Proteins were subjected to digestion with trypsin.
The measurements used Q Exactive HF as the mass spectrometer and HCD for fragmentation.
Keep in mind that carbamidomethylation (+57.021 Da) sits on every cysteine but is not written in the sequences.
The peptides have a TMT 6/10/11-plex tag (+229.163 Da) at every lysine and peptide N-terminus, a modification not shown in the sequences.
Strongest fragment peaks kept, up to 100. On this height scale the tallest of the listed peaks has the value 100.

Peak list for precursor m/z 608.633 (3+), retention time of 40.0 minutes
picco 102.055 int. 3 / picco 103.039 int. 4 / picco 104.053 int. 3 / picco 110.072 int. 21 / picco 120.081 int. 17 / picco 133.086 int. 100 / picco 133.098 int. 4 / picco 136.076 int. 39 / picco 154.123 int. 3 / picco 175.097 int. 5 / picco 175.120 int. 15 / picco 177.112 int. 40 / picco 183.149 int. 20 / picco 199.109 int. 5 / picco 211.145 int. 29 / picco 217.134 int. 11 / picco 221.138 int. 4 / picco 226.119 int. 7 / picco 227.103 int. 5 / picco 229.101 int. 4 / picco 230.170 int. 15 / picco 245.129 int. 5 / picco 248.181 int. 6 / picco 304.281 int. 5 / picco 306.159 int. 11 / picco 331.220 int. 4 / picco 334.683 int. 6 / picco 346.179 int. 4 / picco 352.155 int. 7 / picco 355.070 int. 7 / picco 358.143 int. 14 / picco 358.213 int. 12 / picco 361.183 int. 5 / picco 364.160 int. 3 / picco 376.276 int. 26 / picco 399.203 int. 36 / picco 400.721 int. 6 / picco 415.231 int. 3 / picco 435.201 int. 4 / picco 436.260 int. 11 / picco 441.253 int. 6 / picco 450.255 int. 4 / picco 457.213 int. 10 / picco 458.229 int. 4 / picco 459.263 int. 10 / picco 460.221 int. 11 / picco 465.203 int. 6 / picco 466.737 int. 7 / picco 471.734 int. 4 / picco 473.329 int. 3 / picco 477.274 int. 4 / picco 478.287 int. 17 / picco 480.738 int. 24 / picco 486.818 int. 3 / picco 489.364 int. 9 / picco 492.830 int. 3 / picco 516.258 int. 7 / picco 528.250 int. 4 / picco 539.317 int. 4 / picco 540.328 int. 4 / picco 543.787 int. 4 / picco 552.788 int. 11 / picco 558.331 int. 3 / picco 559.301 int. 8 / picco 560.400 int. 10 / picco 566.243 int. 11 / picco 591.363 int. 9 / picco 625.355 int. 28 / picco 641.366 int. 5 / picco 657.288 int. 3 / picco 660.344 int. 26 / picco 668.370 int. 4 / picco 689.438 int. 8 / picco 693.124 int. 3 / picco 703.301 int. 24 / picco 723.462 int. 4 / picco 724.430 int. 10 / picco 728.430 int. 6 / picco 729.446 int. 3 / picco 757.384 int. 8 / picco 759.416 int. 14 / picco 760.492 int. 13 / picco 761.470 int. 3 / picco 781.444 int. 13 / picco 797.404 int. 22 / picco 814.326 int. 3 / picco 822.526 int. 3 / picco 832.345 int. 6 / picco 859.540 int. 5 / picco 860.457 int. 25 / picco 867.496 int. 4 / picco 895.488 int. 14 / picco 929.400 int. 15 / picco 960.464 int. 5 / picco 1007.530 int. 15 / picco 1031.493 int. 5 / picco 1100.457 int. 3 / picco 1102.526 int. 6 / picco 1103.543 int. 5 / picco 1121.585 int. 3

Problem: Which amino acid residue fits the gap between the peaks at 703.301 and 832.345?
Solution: The match is glutamate (E): gap 129.044, residue mass 129.043.

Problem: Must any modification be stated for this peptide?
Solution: No, nothing to report.

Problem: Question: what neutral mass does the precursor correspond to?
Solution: 1822.877 Da, obtained as 3 × (m/z − 1.00728).

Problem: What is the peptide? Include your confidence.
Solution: TFFVGNPEHMEMR
Chance of being right: 99%

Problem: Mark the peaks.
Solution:
* 102.055 = E immonium
* 104.053 = M immonium
* 110.072 = H immonium
* 120.081 = F immonium
* 175.120 = y1
* 230.170 = cleaved tag
* 306.159 = y2
* 331.220 = b1
* 352.155 = y5^2+
* 364.160 = int PEH
* 435.201 = y3
* 465.203 = y7^2+
* 478.287 = b2
* 566.243 = y4
* 625.355 = b3
* 703.301 = y5
* 724.430 = b4
* 781.444 = b5
* 814.326 = y6-H2O
* 832.345 = y6
* 867.496 = a6
* 895.488 = b6
* 929.400 = y7
* 1100.457 = y9
* 1121.585 = b8

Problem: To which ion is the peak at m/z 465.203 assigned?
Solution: mz=465.203; ion=y7^2+; description=the last 7 residues (PEHMEMR), charge 2+